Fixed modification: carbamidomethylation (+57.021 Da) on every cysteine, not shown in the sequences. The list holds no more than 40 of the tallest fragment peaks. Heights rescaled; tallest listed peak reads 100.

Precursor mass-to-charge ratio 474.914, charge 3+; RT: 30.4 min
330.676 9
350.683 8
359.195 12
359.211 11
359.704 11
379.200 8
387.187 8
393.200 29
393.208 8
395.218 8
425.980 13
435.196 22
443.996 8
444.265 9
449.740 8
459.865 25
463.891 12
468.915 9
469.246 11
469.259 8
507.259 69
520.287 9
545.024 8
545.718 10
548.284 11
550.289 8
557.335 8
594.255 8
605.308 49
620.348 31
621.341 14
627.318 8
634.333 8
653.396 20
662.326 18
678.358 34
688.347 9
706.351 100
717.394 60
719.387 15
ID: YRDLGTPINVM[Oxidation]K (very high)
Molecular formula: C62H103N17O19S
Calculated monoisotopic mass: 1421.7337 Da
Bond coverage: 6 of 11
Source protein: Tungsten-containing aldehyde ferredoxin oxidoreductase (NEF87_000184, A0ABY6HK49)
Protein's organism: Candidatus Lokiarchaeum
Neutral mass: 1421.720 Da
Stretches of unproven order: Y1-D3, N9-K12
Assigned peaks:
507.26  y(4)
620.35  y(5)
717.39  y(6)
435.20  b(3)
548.28  b(4)
605.31  b(5)
706.35  b(6)
653.40  y(6)-CH4SO
350.68  y(6)-NH3++
621.34  y(11)-H2O++
688.35  b(6)-H2O
393.20  b(7)-H2O++
449.74  b(8)-H2O++
520.29  a(4)
678.36  a(6)
468.92  prec-H2O+++
469.25  prec-NH3+++
387.19  internal-DLGT

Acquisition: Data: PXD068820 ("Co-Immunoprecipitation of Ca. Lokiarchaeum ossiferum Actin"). Sampled organism(s): Candidatus Lokiarchaeum ossiferum. Experimental condition: material: formaldehyde-crosslinked cell lysate; treatment: IgG beads (control); extract: immunoprecipitation, on-bead digest. Digestion: trypsin. Instrument used: timsTOF HT.